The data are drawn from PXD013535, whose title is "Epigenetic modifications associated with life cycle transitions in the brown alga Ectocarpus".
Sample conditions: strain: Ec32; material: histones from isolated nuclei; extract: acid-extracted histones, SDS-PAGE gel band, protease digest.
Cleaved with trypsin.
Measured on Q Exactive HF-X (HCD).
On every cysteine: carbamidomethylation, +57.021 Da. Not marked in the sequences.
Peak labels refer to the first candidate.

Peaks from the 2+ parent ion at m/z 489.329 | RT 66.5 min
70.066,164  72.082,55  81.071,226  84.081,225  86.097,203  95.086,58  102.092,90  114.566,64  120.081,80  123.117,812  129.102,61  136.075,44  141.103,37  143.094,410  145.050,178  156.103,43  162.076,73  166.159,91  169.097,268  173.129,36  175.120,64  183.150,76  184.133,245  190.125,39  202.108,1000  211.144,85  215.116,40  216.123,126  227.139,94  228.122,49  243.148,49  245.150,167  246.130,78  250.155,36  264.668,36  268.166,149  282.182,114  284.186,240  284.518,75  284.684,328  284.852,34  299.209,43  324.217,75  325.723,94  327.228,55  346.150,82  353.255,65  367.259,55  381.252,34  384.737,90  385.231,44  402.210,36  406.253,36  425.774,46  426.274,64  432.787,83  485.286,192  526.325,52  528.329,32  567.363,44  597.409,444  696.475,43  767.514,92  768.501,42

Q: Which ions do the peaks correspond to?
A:
- y5, 597.409
- imm(L/I), 86.097
- imm(P), 70.066
- b3, 282.182
- y7, 767.514
- b2, 211.144
- y8 2+, 432.787
- a2, 183.150
- a4, 353.255
- y1, 175.120
- imm(V), 72.082
- y6, 696.475
- y5 2+, 299.209
- b4, 381.252

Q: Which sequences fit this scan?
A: LPAVPIIVR (98%)